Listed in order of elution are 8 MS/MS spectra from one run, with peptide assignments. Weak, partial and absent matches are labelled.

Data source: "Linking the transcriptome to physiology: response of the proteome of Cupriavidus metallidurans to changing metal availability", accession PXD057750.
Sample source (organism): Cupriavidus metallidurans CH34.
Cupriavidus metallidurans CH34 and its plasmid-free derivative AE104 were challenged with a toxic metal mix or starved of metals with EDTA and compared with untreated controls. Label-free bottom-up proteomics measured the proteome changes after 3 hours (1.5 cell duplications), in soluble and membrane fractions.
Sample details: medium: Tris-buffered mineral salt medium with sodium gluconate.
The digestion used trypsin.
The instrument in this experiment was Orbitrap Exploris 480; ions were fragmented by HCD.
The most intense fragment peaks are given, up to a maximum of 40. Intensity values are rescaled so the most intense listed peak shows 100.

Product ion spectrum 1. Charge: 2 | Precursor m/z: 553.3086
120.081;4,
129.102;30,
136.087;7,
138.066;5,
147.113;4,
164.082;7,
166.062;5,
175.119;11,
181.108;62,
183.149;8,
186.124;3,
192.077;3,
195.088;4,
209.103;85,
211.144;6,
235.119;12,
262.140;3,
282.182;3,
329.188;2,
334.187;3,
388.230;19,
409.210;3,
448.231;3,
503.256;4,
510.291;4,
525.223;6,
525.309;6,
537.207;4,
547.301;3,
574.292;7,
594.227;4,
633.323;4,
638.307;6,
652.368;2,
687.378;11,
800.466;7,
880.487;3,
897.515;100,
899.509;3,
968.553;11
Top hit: HAPLLADAAAR
Chance of being right: 99%
Molecular formula: C48H80N16O14; Calculated mass: 1104.6040 Da; Protein match: Fumarylacetoacetate (FAA) hydrolase (Rmet_5199, Q1LCR8); Organism: Cupriavidus metallidurans; Observed mass: 1104.603 Da
Interpreted peaks:
* 897.515 = y_9
* 209.103 = b_2
* 181.108 = a_2
* 388.230 = y_4
* 687.378 = y_7
* 968.553 = y_10
* 175.119 = y_1
* 183.149 = int PL-CO
* 800.466 = y_8
* 574.292 = y_6
* 211.144 = int PL
* 503.256 = y_5
* 510.291 = int PLLAD
* 880.487 = y_9-NH3
* 282.182 = int APL

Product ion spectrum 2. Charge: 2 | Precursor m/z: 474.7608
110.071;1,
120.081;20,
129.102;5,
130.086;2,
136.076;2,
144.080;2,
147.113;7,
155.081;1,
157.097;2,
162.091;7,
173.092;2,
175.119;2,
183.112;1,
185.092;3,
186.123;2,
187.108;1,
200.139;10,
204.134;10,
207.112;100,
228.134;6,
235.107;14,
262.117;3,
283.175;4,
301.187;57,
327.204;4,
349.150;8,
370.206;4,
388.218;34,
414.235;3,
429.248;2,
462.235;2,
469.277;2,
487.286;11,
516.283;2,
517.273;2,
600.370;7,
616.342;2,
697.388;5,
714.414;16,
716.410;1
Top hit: SFNLVSPGK
Chance of being right: 99%
Molecular formula: C43H69N11O13; Calculated mass: 947.5076 Da; Protein match: Inorganic pyrophosphatase (ppa, Q1LQL2); Organism: Cupriavidus metallidurans; Observed mass: 947.507 Da
Interpreted peaks:
* 207.112 = a_2
* 301.187 = y_3
* 388.218 = y_4
* 120.081 = imm F
* 714.414 = y_7
* 235.107 = b_2
* 487.286 = y_5
* 200.139 = int NL-CO
* 204.134 = y_2
* 349.150 = b_3
* 600.370 = y_6
* 147.113 = y_1
* 228.134 = int NL
* 129.102 = y_1-H2O
* 697.388 = y_7-NH3
* 327.204 = int NLV
* 370.206 = y_4-H2O
* 283.175 = y_3-H2O
* 262.117 = int FN
* 414.235 = int NLVS
* 185.092 = int SP
* 157.097 = int SP-CO
* 469.277 = y_5-H2O
* 462.235 = b_4
* 186.123 = y_2-H2O
* 130.086 = y_1-NH3
* 187.108 = y_2-NH3
* 155.081 = int PG

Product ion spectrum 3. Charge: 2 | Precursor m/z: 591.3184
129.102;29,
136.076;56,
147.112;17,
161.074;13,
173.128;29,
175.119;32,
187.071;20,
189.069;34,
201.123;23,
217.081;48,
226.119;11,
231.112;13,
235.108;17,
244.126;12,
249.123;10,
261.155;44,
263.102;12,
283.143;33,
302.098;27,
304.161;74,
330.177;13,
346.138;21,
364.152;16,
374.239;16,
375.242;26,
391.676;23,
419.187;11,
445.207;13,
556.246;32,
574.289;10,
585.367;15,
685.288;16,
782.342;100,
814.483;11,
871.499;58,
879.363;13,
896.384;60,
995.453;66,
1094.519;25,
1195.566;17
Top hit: FYGGTAPIVTR
Chance of being right: 99%
Molecular formula: C55H84N14O15; Calculated mass: 1180.6241 Da; Protein match: tRNA-dihydrouridine(20/20a) synthase (dus, Q1LLV8); Organism: Cupriavidus metallidurans; Observed mass: 1180.622 Da
Interpreted peaks:
* 871.499 = y_9
* 136.076 = imm Y
* 283.143 = a_2
* 175.119 = y_1
* 375.242 = y_3
* 585.367 = y_5
* 814.483 = y_8
Likely interfering peptide: MGEDFTVVNPEHDER [z=3] - b_2 189.069, y_2 304.161, y_3 419.187, y_4 556.246, y_5 685.288, y_6 782.342, y_7 896.384, y_8 995.453, y_9 1094.519, y_10 1195.566

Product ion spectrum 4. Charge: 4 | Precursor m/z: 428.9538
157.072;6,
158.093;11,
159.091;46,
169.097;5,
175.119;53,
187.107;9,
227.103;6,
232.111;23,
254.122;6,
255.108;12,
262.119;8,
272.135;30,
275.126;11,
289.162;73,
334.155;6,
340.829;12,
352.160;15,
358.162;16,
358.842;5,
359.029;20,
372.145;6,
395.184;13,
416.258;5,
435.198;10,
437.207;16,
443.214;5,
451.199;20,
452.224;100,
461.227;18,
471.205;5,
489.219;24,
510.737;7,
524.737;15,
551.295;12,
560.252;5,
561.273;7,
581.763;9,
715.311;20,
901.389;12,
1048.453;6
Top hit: VDHHPEWFNVYNR
Chance of being right: 99%
Molecular formula: C79H105N23O21; Calculated mass: 1711.7855 Da; Protein match: Putative pterin-4-alpha-carbinolamine dehydratase (phhB, Q1LHH0); Organism: Cupriavidus metallidurans; Observed mass: 1711.786 Da
Interpreted peaks:
* 452.224 = y_3
* 289.162 = y_2
* 175.119 = y_1
* 159.091 = imm W
* 272.135 = y_2-NH3
* 489.219 = b_4
* 451.199 = b_7²⁺
* 715.311 = b_6
* 461.227 = a_4
* 358.162 = b_6²⁺
* 524.737 = b_8²⁺
* 352.160 = b_3
* 551.295 = y_4
* 901.389 = b_7
* 158.093 = y_1-NH3
* 275.126 = int HH
* 435.198 = y_3-NH3
* 581.763 = b_9²⁺
* 187.107 = a_2
* 262.119 = int FN
* 334.155 = b_3-H2O
* 227.103 = int PE
* 1048.453 = b_8
* 471.205 = b_4-H2O
* 560.252 = int PEWF

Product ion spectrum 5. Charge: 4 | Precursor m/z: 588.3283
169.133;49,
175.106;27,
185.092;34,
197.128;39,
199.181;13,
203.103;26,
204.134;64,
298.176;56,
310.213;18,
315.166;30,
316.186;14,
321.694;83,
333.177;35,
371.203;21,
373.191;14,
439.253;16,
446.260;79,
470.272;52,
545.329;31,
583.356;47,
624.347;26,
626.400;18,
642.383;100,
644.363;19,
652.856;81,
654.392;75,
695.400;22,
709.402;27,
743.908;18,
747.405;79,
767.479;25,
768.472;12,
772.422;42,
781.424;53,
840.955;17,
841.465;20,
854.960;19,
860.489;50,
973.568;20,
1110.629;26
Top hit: VRDVIALSQQHGISGFPVLEGK
Chance of being right: 99%
Molecular formula: C105H172N30O31; Calculated mass: 2349.2805 Da; Protein match: Inosine-5'-monophosphate dehydrogenase (guaB, Q1LND2); Organism: Cupriavidus metallidurans; Observed mass: 2349.284 Da
Interpreted peaks:
* 642.383 = y_6
* 321.694 = y_6²⁺
* 652.856 = b_12²⁺
* 446.260 = y_4
* 654.392 = b_6
* 204.134 = y_2
* 781.424 = b_15²⁺
* 470.272 = b_4
* 169.133 = int PV-CO
* 583.356 = b_5
* 772.422 = y_7-NH3
* 197.128 = int PV
* 333.177 = y_3
* 545.329 = y_5
* 315.166 = y_3-H2O
* 709.402 = b_13²⁺
* 1110.629 = b_10
* 624.347 = b_11²⁺
* 767.479 = b_7
* 371.203 = b_3
* 854.960 = b_16²⁺
* 310.213 = int PVL
* 743.908 = b_14-H2O²⁺
* 626.400 = a_6
* 439.253 = int PVLE

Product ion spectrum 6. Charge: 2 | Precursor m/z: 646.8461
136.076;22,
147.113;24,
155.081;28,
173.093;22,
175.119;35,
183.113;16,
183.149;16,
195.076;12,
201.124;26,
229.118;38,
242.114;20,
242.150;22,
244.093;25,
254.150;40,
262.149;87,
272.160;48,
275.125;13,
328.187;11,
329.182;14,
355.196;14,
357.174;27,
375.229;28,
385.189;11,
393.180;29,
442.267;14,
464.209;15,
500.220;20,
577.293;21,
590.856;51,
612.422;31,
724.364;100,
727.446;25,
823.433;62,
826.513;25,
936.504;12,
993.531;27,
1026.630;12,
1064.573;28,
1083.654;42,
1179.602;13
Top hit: LDAGLVFLSDSR
Chance of being right: 99%
Molecular formula: C57H93N15O19; Calculated mass: 1291.6772 Da; Protein match: Peptidase (Rmet_1050, Q1LPJ0); Organism: Cupriavidus metallidurans; Observed mass: 1291.678 Da
Interpreted peaks:
* 724.364 = y_6
* 262.149 = y_2
* 823.433 = y_7
* 272.160 = a_3
* 229.118 = b_2
* 175.119 = y_1
* 1064.573 = y_10
* 357.174 = b_4
* 993.531 = y_9
* 201.124 = a_2
* 244.093 = int DAG
* 242.150 = int AGL
* 577.293 = y_5
* 464.209 = y_4
* 329.182 = a_4
* 1179.602 = y_11
* 936.504 = y_8

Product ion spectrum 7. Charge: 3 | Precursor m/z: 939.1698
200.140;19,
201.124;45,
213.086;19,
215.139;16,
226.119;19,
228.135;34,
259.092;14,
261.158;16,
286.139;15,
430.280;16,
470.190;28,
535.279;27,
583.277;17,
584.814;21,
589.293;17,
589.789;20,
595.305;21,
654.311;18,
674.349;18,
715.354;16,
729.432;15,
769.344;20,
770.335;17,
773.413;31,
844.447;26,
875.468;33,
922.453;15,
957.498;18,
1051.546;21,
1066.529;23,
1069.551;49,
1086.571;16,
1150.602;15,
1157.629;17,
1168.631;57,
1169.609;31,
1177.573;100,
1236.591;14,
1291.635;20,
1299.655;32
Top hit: EVAEAVKGADVVMILLPDEQIADVYK
Chance of being right: 60%
Observed mass: 2814.488 Da
Interpreted peaks:
* 1177.573 = y_10
* 1168.631 = b_12
* 1069.551 = b_11
* 201.124 = a_2
* 1299.655 = b_13
* 470.190 = int PDEQ
* 535.279 = b_11²⁺
* 595.305 = y_5
* 1051.546 = b_11-H2O
* 584.814 = b_12²⁺
* 213.086 = int PD
* 654.311 = int PDEQIA
* 589.293 = y_10²⁺
* 1150.602 = b_12-H2O
* 286.139 = int ADV

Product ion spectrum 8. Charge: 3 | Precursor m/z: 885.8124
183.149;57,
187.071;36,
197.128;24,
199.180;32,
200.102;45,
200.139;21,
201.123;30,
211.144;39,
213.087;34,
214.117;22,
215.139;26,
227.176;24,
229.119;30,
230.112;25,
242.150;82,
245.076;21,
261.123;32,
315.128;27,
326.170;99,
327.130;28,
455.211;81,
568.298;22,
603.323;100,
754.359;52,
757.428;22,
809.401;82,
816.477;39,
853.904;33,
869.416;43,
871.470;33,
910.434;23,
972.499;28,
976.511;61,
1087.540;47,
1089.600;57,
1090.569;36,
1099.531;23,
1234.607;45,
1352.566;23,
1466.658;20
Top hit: GIAQIAAQAGLTVNLFDTNAQAVAAAR
Chance of being right: 60%
Observed mass: 2654.415 Da
Interpreted peaks:
* 242.150 = b_3
* 1087.540 = y_11
* 1234.607 = y_12
* 871.470 = y_9
* 757.428 = y_8